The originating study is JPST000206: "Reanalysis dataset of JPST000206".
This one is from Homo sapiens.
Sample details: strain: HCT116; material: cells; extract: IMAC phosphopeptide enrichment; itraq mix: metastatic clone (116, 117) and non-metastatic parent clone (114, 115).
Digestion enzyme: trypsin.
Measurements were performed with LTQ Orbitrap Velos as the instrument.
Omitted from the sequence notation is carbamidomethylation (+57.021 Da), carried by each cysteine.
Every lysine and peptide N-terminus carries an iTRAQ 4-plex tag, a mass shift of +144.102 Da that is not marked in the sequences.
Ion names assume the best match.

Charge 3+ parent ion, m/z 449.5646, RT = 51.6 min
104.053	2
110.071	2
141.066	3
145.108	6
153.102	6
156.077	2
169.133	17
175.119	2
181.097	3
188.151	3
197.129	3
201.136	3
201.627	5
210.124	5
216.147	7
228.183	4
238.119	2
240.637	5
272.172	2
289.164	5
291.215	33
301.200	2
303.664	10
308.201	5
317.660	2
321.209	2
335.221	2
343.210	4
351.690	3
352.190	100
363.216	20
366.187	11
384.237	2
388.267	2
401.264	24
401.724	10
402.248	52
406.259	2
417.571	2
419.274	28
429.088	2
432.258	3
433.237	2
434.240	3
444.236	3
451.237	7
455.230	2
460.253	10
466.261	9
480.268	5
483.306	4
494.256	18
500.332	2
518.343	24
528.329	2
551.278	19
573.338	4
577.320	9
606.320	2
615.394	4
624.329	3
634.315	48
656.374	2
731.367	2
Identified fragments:
291.22 → y1
419.27 → y2
518.34 → y3
615.39 → y4
308.20 → y4(2+)
216.15 → b1
363.22 → b2
494.26 → b3
551.28 → b4
401.26 → y2-H2O
402.25 → y2-NH3
201.63 → y2-NH3(2+)
500.33 → y3-H2O
634.32 → b5-H3PO4
731.37 → b6-H3PO4
188.15 → a1
335.22 → a2
466.26 → a3
169.13 → int(PV-CO)
197.13 → int(PV)
104.05 → imm M
145.11 → cleaved tag
Peptide: AFMGT[+79.9663]PVQK (prob. 0.99)
Elemental formula: C52[13C]6H96N13[15N]2O17PS; Monoisotopic mass: 1345.6709 Da; Precursor mass error: +0.8 ppm; Share of listed intensity explained: 56%; Measured neutral mass: 1345.672 Da; Order not shown by the fragments: none